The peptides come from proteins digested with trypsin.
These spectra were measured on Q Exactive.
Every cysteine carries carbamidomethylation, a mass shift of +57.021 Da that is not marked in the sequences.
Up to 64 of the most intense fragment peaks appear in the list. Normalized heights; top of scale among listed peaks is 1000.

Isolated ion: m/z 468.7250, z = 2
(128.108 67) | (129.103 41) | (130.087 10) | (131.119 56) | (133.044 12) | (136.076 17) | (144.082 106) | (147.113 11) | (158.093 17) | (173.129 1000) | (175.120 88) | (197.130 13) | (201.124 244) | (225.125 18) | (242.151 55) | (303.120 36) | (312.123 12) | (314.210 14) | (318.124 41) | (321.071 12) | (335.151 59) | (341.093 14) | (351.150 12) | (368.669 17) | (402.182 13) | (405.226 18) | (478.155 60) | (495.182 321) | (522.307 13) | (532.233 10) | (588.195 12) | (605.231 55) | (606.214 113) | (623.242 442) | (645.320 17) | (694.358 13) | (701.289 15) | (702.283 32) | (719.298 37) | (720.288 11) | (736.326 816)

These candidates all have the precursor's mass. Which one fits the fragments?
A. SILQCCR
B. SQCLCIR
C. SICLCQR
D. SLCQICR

Answer: A

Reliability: 98%
Interpreted peaks: 175.120 y_1; 335.151 y_2; 495.182 y_3; 623.242 y_4; 312.123 y_4 2+; 736.326 y_5; 368.669 y_5 2+; 201.124 b_2; 314.210 b_3; 158.093 y_1-NH3; 318.124 y_2-NH3; 478.155 y_3-NH3; 605.231 y_4-H2O; 606.214 y_4-NH3; 719.298 y_5-NH3; 173.129 a_2; 242.151 internal-LQ; 321.071 internal-CC; 402.182 internal-LQC; 133.044 immonium C(cam)